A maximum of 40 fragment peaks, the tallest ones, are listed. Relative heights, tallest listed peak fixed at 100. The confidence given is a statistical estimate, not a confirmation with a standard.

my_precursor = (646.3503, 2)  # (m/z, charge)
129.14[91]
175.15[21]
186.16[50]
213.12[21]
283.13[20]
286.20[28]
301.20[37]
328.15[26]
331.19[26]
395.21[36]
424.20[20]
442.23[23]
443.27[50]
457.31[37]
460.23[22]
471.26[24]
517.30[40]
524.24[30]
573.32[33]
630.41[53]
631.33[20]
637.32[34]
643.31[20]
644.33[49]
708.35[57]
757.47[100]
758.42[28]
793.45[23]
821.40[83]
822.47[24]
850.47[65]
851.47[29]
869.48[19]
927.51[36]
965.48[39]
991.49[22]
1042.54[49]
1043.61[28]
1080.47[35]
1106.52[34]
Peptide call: GKDGILALEM[Oxidation]TK (secure)
PTMs: oxidation on M10 | Formula: C55H98N14O19S | Monoisotopic mass: 1290.6853 Da | Explained intensity: 43% | Bond coverage: 8 of 11 | Source protein: 5-methyltetrahydropteroyltriglutamate--homocysteine methyltransferase (metE, Q117R7) | Protein's organism: Trichodesmium erythraeum | Residues the ladder does not order: G1-K2, G4-I5, M10-T11
What each peak is: 395.21 (y3), 524.24 (y4), 708.35 (y6), 821.40 (y7), 991.49 (y9), 1106.52 (y10), 186.16 (b2), 301.20 (b3), 471.26 (b5), 328.15 (b7++), 573.32 (b11++), 129.14 (y1-H2O), 283.13 (b3-H2O), 443.27 (a5), 869.48 (a9), 822.47 (y7 isotope)

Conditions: Species of origin: Trichodesmium erythraeum IMS101. The sample: strain: IMS101. Digestion protease: trypsin. Instrument for these spectra: Orbitrap Fusion. Low-resolution MS/MS; allow 0.5 m/z on fragment masses.